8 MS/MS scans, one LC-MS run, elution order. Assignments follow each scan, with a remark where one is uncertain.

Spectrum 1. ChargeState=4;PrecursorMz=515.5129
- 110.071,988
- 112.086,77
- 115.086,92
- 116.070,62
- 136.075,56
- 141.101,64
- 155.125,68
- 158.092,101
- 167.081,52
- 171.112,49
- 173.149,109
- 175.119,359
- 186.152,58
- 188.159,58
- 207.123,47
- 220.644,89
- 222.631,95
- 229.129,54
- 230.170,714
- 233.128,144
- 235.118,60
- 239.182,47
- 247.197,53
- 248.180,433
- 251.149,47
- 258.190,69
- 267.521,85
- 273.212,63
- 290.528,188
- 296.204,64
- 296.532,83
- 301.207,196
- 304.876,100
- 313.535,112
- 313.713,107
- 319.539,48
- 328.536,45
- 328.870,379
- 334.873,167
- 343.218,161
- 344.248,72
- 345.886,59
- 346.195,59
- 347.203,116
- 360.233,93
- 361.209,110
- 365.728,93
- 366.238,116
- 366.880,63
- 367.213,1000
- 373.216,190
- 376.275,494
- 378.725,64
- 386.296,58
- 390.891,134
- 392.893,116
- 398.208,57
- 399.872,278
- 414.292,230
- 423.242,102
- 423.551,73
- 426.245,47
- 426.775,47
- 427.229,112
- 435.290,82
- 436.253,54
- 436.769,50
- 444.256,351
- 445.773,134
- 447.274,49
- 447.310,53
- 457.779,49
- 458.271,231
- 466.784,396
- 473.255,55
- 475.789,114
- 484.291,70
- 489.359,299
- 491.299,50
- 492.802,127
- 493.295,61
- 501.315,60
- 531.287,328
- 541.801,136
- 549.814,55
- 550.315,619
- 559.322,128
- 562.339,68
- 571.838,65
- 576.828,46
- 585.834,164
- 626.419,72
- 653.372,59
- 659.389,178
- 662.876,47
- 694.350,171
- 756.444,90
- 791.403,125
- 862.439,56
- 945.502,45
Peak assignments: {"112.086": "imm. R-NH3", "136.075": "imm. Y", "158.092": "y1-NH3", "175.119": "y1", "222.631": "y4^2+", "229.129": "y2-NH3", "230.170": "tag ion", "267.521": "b3^3+", "347.203": "y3", "399.872": "b6^3+", "423.551": "b7^3+", "426.245": "y4-H2O", "427.229": "y4-NH3", "435.290": "b4-H3PO4^2+", "444.256": "y4", "492.802": "b5-H3PO4^2+", "531.287": "y5", "550.315": "b6-H3PO4^2+", "585.834": "b7-H3PO4^2+", "694.350": "y6", "791.403": "y7", "862.439": "y8"}
Candidates, best first:
* [+229.1629]-RK[+229.1629]GS[+79.9663]DDAPYSPTAR - 99%
PTMs: a TMT 6/10/11-plex tag on the N-terminus, a TMT 6/10/11-plex tag on K2 and phosphorylation on S4; Monoisotopic mass: 2058.0301 Da

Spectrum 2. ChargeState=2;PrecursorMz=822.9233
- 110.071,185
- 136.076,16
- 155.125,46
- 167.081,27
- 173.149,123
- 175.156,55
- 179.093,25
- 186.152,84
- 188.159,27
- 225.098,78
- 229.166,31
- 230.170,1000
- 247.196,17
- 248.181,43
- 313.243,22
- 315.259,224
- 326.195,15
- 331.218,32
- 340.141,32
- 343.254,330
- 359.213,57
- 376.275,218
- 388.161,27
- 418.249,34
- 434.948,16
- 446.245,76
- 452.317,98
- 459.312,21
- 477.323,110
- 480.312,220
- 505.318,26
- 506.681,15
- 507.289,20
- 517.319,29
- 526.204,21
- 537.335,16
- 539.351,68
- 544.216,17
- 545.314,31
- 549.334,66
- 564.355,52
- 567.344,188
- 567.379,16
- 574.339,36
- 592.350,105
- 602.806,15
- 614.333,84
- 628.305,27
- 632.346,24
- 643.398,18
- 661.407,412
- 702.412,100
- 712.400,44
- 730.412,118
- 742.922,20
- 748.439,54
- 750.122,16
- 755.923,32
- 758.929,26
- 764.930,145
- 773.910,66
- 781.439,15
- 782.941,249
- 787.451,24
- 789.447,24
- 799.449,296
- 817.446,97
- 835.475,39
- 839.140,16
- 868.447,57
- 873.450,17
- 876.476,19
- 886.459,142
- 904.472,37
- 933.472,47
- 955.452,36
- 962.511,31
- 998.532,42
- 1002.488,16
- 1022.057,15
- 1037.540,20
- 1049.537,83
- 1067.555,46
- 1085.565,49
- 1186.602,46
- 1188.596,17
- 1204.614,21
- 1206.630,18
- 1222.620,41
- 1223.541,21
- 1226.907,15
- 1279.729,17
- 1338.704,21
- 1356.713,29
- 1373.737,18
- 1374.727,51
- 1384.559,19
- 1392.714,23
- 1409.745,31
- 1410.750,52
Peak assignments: {"110.071": "imm. H", "136.076": "imm. Y", "230.170": "tag ion", "315.259": "a1", "343.254": "b1", "376.275": "y1", "452.317": "a2", "459.312": "y2-H2O", "477.323": "y2", "480.312": "b2", "549.334": "b3-H3PO4", "564.355": "y3", "602.806": "y9-H3PO4^2+", "643.398": "y4-H2O", "661.407": "y4", "712.400": "b4-H3PO4", "748.439": "y5", "835.475": "y6", "886.459": "b6-H3PO4", "998.532": "y7", "1067.555": "y8-H3PO4", "1204.614": "y9-H3PO4"}
Candidates, best first:
* [+229.1629]-LHS[+79.9663]YSSPSTK[+229.1629] - 45%
* [+229.1629]-LHSYS[+79.9663]SPSTK[+229.1629] - 40%
* [+229.1629]-LHSYSS[+79.9663]PSTK[+229.1629] - 10%
The site of the modification is ambiguous.

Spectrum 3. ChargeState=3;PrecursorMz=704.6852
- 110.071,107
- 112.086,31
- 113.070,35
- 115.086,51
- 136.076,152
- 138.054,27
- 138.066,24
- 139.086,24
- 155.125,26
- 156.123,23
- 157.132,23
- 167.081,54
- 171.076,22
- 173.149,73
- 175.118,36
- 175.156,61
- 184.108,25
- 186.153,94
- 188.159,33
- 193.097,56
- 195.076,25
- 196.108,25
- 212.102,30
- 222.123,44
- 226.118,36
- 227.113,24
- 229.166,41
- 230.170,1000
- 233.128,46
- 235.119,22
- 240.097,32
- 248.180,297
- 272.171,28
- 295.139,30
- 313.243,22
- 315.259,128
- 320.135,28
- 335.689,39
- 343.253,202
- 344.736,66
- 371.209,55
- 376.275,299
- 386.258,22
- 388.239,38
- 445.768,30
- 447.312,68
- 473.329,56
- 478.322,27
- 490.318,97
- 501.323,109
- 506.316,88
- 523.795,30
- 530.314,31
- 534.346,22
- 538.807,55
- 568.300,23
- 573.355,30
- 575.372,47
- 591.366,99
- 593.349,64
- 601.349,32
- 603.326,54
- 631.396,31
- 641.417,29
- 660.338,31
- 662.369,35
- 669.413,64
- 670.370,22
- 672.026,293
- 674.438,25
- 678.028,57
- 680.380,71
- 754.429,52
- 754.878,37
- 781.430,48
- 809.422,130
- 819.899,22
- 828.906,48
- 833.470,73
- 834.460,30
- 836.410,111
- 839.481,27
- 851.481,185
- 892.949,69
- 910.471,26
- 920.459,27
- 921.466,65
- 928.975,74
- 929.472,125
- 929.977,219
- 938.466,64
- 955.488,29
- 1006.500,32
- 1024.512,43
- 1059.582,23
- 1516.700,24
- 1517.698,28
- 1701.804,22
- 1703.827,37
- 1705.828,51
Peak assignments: {"112.086": "imm. R-NH3", "136.076": "imm. Y", "230.170": "tag ion", "315.259": "a1", "343.253": "b1", "376.275": "y1", "478.322": "a2", "490.318": "y2", "506.316": "b2", "538.807": "y7-H3PO4^2+", "573.355": "y3-H2O", "591.366": "y3", "593.349": "b3", "603.326": "y8-H3PO4^2+", "662.369": "b4-H2O", "672.026": "p-H3PO4^3+", "680.380": "b4", "754.429": "y4", "754.878": "y11-H3PO4^2+", "781.430": "a5", "809.422": "b5", "819.899": "b12-H3PO4^2+", "833.470": "y5-H2O", "834.460": "y5-NH3", "836.410": "y12-H3PO4^2+", "851.481": "y5", "910.471": "a6", "920.459": "b6-H2O", "938.466": "b6"}
Candidates, best first:
* [+229.1629]-LYSSEES[+79.9663]RPYTNK[+229.1629] - 99%
PTMs: a TMT 6/10/11-plex tag on the N-terminus, phosphorylation on S7 and a TMT 6/10/11-plex tag on K13; Monoisotopic mass: 2111.0342 Da

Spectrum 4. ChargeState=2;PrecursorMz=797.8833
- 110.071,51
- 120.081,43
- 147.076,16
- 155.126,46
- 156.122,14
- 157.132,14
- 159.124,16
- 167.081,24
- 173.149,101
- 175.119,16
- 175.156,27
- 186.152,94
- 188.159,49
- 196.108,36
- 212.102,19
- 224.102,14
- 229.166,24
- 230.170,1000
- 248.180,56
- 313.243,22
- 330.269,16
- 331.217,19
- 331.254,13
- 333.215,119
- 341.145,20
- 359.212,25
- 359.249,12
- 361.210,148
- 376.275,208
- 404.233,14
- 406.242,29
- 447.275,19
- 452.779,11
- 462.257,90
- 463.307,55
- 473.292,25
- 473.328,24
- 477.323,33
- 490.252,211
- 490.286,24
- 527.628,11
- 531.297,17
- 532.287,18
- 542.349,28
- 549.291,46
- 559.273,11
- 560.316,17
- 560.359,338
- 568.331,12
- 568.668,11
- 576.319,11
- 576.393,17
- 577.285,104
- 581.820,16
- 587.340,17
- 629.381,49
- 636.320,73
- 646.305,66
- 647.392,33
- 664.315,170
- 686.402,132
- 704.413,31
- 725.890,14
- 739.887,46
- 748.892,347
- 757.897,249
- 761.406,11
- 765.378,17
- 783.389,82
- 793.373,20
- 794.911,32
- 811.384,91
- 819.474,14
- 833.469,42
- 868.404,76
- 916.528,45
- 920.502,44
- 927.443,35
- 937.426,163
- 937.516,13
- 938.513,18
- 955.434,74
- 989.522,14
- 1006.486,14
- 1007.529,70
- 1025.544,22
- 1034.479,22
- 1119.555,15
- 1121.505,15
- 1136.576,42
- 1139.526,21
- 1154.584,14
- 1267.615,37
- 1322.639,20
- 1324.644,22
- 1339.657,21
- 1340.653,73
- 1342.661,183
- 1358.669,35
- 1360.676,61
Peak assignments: {"120.081": "imm. F", "230.170": "tag ion", "333.215": "a1", "359.249": "y1-NH3", "361.210": "b1", "376.275": "y1", "462.257": "a2", "463.307": "y2", "490.252": "b2", "542.349": "y3-H2O", "549.291": "a3", "559.273": "b3-H2O", "560.359": "y3", "577.285": "b3", "629.381": "y4-H3PO4", "636.320": "a4", "646.305": "b4-H2O", "664.315": "b4", "686.402": "y5-H3PO4", "748.892": "p-H3PO4^2+", "783.389": "a5", "793.373": "b5-H2O", "811.384": "b5", "833.469": "y6-H3PO4", "868.404": "b6", "920.502": "y7-H3PO4", "937.426": "b7-H3PO4", "1007.529": "y8-H3PO4", "1034.479": "b8-H3PO4", "1121.505": "b9-H3PO4", "1136.576": "y9-H3PO4"}
Candidates, best first:
* [+229.1629]-MESSFGS[+79.9663]PSK[+229.1629] - 99%
PTMs: a TMT 6/10/11-plex tag on the N-terminus, phosphorylation on S7 and a TMT 6/10/11-plex tag on K10; Monoisotopic mass: 1593.7516 Da

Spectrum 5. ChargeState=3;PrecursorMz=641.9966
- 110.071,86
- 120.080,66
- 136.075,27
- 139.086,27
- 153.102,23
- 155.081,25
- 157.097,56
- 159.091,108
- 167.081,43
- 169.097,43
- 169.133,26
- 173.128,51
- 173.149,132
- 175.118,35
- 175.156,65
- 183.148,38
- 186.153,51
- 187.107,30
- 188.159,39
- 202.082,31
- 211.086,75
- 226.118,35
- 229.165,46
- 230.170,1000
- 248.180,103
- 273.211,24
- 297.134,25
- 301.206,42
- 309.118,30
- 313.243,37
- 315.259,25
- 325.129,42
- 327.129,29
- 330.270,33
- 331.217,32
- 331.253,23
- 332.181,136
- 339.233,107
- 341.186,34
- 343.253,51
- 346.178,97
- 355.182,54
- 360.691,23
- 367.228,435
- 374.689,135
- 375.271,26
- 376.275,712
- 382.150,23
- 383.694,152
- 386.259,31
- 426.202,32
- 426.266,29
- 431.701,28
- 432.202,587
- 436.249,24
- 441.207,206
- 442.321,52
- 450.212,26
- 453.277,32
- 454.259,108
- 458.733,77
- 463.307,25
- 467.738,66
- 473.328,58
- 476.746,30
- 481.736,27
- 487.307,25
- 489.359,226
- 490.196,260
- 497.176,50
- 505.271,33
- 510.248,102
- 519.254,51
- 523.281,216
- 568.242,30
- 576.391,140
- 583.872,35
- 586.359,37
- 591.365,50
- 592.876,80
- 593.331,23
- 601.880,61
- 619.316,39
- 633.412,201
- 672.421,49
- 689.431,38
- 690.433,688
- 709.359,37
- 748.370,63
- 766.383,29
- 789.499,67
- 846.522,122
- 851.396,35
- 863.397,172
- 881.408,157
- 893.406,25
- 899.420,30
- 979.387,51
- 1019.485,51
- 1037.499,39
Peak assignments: {"110.071": "imm. H", "157.097": "internal-VG", "159.091": "imm. W", "202.082": "internal-GGS", "230.170": "tag ion", "339.233": "a1", "355.182": "b4-H3PO4^2+", "367.228": "b1", "376.275": "y1", "383.694": "b5-H3PO4^2+", "426.266": "a2", "436.249": "b2-H2O", "441.207": "b6-H3PO4^2+", "454.259": "b2", "489.359": "y2", "490.196": "b6^2+", "519.254": "b8-H3PO4^2+", "523.281": "b3-H3PO4", "568.242": "b8^2+", "576.391": "y3", "633.412": "y4", "672.421": "y5-H2O", "690.433": "y5", "709.359": "b4-H3PO4", "766.383": "b5-H3PO4", "789.499": "y6", "846.522": "y7", "881.408": "b6-H3PO4", "979.387": "b6", "1037.499": "b8-H3PO4"}
Candidates, best first:
* [+229.1629]-HSS[+79.9663]WGDVGVGGSLK[+229.1629] - 95%
PTMs: a TMT 6/10/11-plex tag on the N-terminus, phosphorylation on S3 and a TMT 6/10/11-plex tag on K14; Monoisotopic mass: 1922.9657 Da

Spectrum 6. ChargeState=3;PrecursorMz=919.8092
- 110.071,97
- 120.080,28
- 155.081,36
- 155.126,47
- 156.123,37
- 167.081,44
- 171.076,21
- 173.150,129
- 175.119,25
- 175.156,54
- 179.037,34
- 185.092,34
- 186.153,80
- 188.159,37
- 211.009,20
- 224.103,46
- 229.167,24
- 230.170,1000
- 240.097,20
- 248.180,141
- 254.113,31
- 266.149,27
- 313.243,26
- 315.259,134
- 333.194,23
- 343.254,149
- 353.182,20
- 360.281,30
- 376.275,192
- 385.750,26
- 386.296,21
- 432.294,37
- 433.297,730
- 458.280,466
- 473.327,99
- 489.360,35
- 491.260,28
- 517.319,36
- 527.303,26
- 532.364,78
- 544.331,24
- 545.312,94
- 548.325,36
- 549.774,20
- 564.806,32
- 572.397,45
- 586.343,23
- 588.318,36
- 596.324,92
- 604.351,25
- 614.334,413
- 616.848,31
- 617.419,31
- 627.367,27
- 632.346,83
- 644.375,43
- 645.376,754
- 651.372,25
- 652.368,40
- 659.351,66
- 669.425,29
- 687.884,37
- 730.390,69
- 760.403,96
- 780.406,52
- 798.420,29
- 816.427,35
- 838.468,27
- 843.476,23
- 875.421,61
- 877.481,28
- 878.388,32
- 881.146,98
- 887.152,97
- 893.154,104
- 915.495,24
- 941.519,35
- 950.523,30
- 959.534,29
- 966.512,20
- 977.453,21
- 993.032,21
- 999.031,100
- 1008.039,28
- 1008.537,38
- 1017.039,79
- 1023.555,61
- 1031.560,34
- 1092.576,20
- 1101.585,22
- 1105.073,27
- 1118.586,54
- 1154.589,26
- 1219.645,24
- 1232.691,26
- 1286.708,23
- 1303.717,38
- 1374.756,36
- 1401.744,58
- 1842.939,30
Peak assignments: {"167.081": "internal-SP-H2O", "185.092": "internal-SP", "230.170": "tag ion", "266.149": "y3-NH3^2+", "315.259": "a1", "343.254": "b1", "376.275": "y1", "433.297": "y2", "458.280": "b2", "517.319": "a3", "527.303": "b3-H2O", "544.331": "internal-AK[+229.1629]D", "545.312": "b3", "548.325": "y3", "588.318": "internal-K[+229.1629]DD", "604.351": "a4", "614.334": "b4-H2O", "616.848": "y7^2+", "627.367": "y4-H2O", "632.346": "b4", "645.376": "y4", "652.368": "y8^2+", "659.351": "internal-AK[+229.1629]DD", "687.884": "y9^2+", "760.403": "y5", "798.420": "b6-H2O", "816.427": "b6", "838.468": "y12^2+", "875.421": "y6", "887.152": "p-H3PO4^3+", "915.495": "b7", "950.523": "b15-H3PO4^2+", "1008.039": "b16-H3PO4^2+", "1008.537": "b16-H3PO4^2+ isotope", "1101.585": "y18-H3PO4^2+", "1232.691": "y7", "1286.708": "y8-NH3", "1303.717": "y8", "1374.756": "y9", "1842.939": "y13"}
Candidates, best first:
* [+229.1629]-LDSSPSVS[+79.9663]STLAAK[+229.1629]DDPDGK[+229.1629] - 65%
* [+229.1629]-LDSS[+79.9663]PSVSSTLAAK[+229.1629]DDPDGK[+229.1629] - 25%
* [+229.1629]-LDSSPSVSS[+79.9663]TLAAK[+229.1629]DDPDGK[+229.1629] - 5%
The site of the modification is ambiguous.

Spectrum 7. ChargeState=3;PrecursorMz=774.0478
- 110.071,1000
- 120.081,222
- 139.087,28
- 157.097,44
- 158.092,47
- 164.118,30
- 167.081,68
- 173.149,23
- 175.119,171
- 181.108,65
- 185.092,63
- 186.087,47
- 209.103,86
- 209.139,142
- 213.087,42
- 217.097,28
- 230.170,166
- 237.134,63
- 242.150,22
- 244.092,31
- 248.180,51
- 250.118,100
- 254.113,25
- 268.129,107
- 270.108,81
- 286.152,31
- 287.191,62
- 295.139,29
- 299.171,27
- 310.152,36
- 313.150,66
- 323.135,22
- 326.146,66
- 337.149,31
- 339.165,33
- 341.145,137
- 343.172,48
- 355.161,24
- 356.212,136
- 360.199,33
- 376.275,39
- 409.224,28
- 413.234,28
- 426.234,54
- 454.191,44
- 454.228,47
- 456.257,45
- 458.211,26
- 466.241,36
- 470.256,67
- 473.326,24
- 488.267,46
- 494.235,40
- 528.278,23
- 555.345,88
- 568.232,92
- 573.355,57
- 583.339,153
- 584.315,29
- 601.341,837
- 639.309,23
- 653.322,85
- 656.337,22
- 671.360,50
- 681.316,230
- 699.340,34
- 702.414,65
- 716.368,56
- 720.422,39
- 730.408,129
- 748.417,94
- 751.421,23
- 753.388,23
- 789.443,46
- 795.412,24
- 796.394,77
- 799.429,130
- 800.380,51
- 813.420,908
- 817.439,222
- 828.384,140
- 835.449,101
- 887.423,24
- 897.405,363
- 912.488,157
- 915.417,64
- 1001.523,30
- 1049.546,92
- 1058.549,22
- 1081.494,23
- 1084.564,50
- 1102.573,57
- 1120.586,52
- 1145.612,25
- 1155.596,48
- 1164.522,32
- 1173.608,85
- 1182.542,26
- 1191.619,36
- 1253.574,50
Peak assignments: {"110.071": "imm. H", "120.081": "imm. F", "157.097": "internal-SP-CO", "158.092": "y1-NH3", "167.081": "internal-SP-H2O", "175.119": "y1", "181.108": "internal-AH-CO", "185.092": "internal-SP", "186.087": "internal-GQ", "209.103": "internal-AH", "209.139": "internal-HV-CO", "213.087": "internal-PD", "230.170": "tag ion", "237.134": "internal-HV", "242.150": "internal-GAL", "244.092": "internal-DGA", "270.108": "internal-PDG", "286.152": "y2-NH3", "287.191": "b1", "299.171": "internal-LGQ", "310.152": "internal-TAH", "341.145": "internal-PDGA", "343.172": "y3-NH3", "356.212": "b2-H3PO4", "360.199": "y3", "413.234": "b3-H3PO4", "454.191": "b2", "454.228": "internal-PDGAL", "456.257": "y4-NH3", "470.256": "b4-H3PO4", "494.235": "internal-PSTAH", "568.232": "b4", "583.339": "b5-H3PO4", "584.315": "y6-NH3", "601.341": "y6", "653.322": "a5", "681.316": "b5", "699.340": "y7-NH3", "716.368": "y7", "730.408": "b6-H3PO4", "795.412": "y8-H2O", "796.394": "y8-NH3", "813.420": "y8", "817.439": "b7-H3PO4", "828.384": "b6", "887.423": "a7", "897.405": "b7-H2O", "912.488": "y9", "915.417": "b7", "1001.523": "b9-H3PO4", "1049.546": "y10", "1081.494": "b9-H2O", "1102.573": "b10-H3PO4", "1120.586": "y11", "1173.608": "b11-H3PO4", "1182.542": "b10-H2O", "1253.574": "b11-H2O"}
Candidates, best first:
* [+229.1629]-GS[+79.9663]GGLFSPSTAHVPDGALGQR - 99%
PTMs: a TMT 6/10/11-plex tag on the N-terminus and phosphorylation on S2; Monoisotopic mass: 2319.1212 Da

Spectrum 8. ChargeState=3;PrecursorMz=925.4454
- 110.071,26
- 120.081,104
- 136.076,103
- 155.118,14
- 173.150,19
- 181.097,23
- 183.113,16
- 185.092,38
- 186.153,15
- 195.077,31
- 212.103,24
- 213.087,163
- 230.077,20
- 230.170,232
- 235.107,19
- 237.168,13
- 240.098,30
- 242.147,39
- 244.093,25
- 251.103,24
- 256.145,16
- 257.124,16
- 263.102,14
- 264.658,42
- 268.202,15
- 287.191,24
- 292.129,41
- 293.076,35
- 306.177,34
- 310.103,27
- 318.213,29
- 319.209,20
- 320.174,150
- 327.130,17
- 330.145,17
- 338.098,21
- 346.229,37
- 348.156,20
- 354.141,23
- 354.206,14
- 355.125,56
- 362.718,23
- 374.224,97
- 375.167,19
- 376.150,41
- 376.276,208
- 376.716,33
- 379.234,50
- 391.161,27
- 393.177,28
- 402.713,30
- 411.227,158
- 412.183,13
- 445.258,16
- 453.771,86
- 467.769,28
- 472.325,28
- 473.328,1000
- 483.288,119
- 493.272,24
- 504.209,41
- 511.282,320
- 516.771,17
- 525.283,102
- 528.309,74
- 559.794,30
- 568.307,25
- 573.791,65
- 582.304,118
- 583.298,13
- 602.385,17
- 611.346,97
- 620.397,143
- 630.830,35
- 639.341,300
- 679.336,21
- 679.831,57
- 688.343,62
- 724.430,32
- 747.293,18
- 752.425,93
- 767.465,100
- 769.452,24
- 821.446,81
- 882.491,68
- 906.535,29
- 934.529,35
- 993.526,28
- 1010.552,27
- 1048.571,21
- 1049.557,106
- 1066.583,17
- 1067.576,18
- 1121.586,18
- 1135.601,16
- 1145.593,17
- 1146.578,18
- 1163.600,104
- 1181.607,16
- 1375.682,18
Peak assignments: {"110.071": "imm. H", "120.081": "imm. F", "136.076": "imm. Y", "185.092": "internal-PD-CO", "212.103": "internal-NP", "213.087": "internal-PD", "230.077": "internal-DN", "230.170": "tag ion", "235.107": "internal-DF-CO", "237.168": "y2^2+", "242.147": "internal-QI", "244.093": "internal-QD", "256.145": "b3^2+", "257.124": "internal-QQ", "263.102": "internal-DF", "287.191": "b1", "292.129": "internal-YQ", "320.174": "b4^2+", "327.130": "internal-DNP", "346.229": "a2", "374.224": "b2", "376.150": "internal-PDY", "376.276": "y1", "376.716": "b5^2+", "391.161": "internal-QDF", "411.227": "b6-H3PO4^2+", "467.769": "b7-H3PO4^2+", "473.328": "y2", "483.288": "a3", "493.272": "b3-H2O", "504.209": "internal-PDYQ", "511.282": "b3", "525.283": "b8-H3PO4^2+", "582.304": "b9-H3PO4^2+", "602.385": "y3-H2O", "611.346": "a4", "620.397": "y3", "630.830": "b10-H3PO4^2+", "639.341": "b4", "688.343": "b11-H3PO4^2+", "724.430": "a5", "747.293": "internal-PDYQQD", "752.425": "b5", "767.465": "y4", "821.446": "b6-H3PO4", "882.491": "y5", "934.529": "b7-H3PO4", "993.526": "y6-NH3", "1010.552": "y6", "1049.557": "b8-H3PO4", "1121.586": "y7-NH3", "1163.600": "b9-H3PO4", "1375.682": "b11-H3PO4"}
Candidates, best first:
* [+229.1629]-GSHQIS[+79.9663]LDNPDYQQDFFPK[+229.1629] - 99%
PTMs: a TMT 6/10/11-plex tag on the N-terminus, phosphorylation on S6 and a TMT 6/10/11-plex tag on K19; Monoisotopic mass: 2773.3155 Da

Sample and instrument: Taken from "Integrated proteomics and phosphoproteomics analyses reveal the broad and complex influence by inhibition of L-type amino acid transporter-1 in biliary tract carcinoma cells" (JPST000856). The sample originates from Homo sapiens. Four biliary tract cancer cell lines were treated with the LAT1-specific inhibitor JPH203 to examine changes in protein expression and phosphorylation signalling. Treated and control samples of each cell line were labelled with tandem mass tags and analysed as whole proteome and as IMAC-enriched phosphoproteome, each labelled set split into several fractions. The sample: strain: HuCCT1; material: biliary tract cancer cells; extract: IMAC phosphopeptide enrichment. Digestion enzyme: trypsin. Mass spectrometer used: Q Exactive.